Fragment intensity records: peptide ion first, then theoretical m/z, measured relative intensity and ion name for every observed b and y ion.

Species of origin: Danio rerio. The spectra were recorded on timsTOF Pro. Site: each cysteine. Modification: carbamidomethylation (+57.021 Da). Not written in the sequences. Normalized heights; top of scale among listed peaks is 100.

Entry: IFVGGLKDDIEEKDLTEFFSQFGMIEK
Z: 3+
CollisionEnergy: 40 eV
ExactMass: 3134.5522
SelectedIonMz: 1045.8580
x: [261.160,276.155,360.228,389.239,417.250,474.271,520.280,577.301,587.355,594.319,715.450,722.888,724.370,780.401,830.477,836.943,852.428,887.467,910.450,939.460,945.504,951.988,974.972,1025.523,1039.493,1058.588,1086.529,1096.035,1099.057,1142.573,1187.631,1275.109,1316.673,1388.673,1430.709,1463.688]
height: [45,77,23,80,10,43,13,32,41,47,25,43,26,67,10,69,43,71,56,65,51,46,10,46,47,30,10,44,22,10,13,23,24,27,100,41]
ann: ["b2","y2","b3","y3","b4","b5","y4","y5","b6","b11++","b7","b13++","y6","b14++","b8","b15++","y7","b16++","y15++","y8","b9","b17++","y16++","b18++","y17++","b10","y9","y18++","b19++","b20++","b11","y21++","b12","y24++","b25++","y12"]

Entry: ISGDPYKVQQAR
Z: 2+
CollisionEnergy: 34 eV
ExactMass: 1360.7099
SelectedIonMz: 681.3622
x: [246.156,258.145,373.172,374.215,470.225,502.273,601.342,633.288,729.437,761.383,860.451,892.500,989.553,1104.580,1116.568,1161.601,1248.633]
height: [18,27,25,22,19,100,45,14,58,15,21,41,83,21,5,16,23]
ann: ["y2","b3","b4","y3","b5","y4","y5","b6","y6","b7","b8","y7","y8","y9","b10","y10","y11"]

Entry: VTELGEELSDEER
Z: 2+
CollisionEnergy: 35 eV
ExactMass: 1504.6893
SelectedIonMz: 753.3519
x: [201.123,304.162,330.166,433.204,443.250,500.271,548.231,629.314,635.263,748.347,758.357,871.441,877.390,1006.432,1063.454,1176.538,1305.580]
height: [8,24,36,29,100,25,57,22,55,24,32,17,38,6,47,10,9]
ann: ["b2","y2","b3","y3","b4","b5","y4","b6","y5","y6","b7","b8","y7","y8","y9","y10","y11"]

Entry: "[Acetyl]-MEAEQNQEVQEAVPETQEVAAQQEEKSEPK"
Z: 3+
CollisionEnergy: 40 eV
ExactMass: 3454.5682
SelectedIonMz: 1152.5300
x: [244.166,303.101,374.138,503.181,551.772,587.291,588.335,622.810,631.239,672.344,717.378,736.865,745.282,846.420,851.418,873.341,915.939,964.466,974.479,1002.383,1014.000,1049.519,1101.452,1102.537,1114.040,1173.575,1178.069,1227.603,1229.510,1292.125,1356.154,1358.553,1413.175,1477.205,1528.658]
height: [20,18,62,23,23,4,16,26,14,19,12,20,10,7,4,15,10,100,21,20,33,20,19,5,36,15,14,8,5,4,13,8,9,5,7]
ann: ["y2","b2","b3","b4","y9++","y10++","y5","y11++","b5","y12++","y6","y13++","b6","y7","y15++","b7","y16++","y17++","y8","b8","y18++","y19++","b9","y9","y20++","y10","y21++","y22++","b10","y23++","y24++","b11","y25++","y26++","b13"]

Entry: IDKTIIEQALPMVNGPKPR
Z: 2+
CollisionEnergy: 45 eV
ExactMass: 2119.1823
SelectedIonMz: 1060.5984
x: [272.172,357.213,458.261,497.319,554.341,571.345,668.384,684.429,767.452,813.472,898.493,941.530,995.545,1012.567,1108.630,1125.651,1179.667,1307.725]
height: [44,46,97,42,52,86,49,34,81,13,35,49,100,54,34,11,32,47]
ann: ["y2","b3","b4","y4","y5","b5","y6","b6","y7","b7","y8","b8","y9","b9","y10","b10","y11","y12"]

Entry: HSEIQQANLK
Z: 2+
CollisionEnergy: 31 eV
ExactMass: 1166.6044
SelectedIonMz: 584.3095
x: [225.098,260.197,354.141,374.240,445.277,467.225,573.336,595.283,701.394,723.342,794.379,814.478,908.422,943.521,1021.506,1030.553]
height: [23,24,100,56,25,8,47,8,45,15,36,11,39,22,28,8]
ann: ["b2","y2","b3","y3","y4","b4","y5","b5","y6","b6","b7","y7","b8","y8","b9","y9"]

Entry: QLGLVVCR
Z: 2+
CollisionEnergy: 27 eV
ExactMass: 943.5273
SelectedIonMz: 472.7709
x: [242.150,299.171,335.150,434.218,533.286,646.370,703.392,816.476]
height: [21,14,19,69,99,27,100,36]
ann: ["b2","b3","y2","y3","y4","y5","y6","y7"]

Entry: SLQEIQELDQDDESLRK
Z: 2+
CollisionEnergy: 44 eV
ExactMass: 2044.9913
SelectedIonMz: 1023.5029
x: [303.214,329.182,416.298,458.225,503.330,571.309,632.373,699.367,747.400,828.410,862.427,941.494,990.485,1056.521,1105.512,1218.596,1347.639,1475.697]
height: [39,100,25,94,52,97,44,66,52,48,16,38,25,33,36,25,52,10]
ann: ["y2","b3","y3","b4","y4","b5","y5","b6","y6","b7","y7","b8","y8","b9","y9","y10","y11","y12"]

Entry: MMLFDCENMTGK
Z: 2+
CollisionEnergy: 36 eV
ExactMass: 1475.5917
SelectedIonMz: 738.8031
x: [263.088,305.182,376.172,436.222,523.241,550.265,638.268,679.308,839.339,927.341,954.366,1101.434,1214.518,1345.558]
height: [32,38,45,25,17,32,18,32,65,33,100,79,19,7]
ann: ["b2","y3","b3","y4","b4","y5","b5","y6","y7","b7","y8","y9","y10","y11"]

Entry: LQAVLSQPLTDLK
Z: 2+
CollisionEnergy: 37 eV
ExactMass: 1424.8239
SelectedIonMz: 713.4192
x: [313.187,412.255,476.271,589.356,612.372,686.408,814.467,901.499,1014.583,1113.651,1166.642,1184.688]
height: [75,100,13,41,30,13,13,26,30,68,14,62]
ann: ["b3","b4","y4","y5","b6","y6","y7","y8","y9","y10","b11","y11"]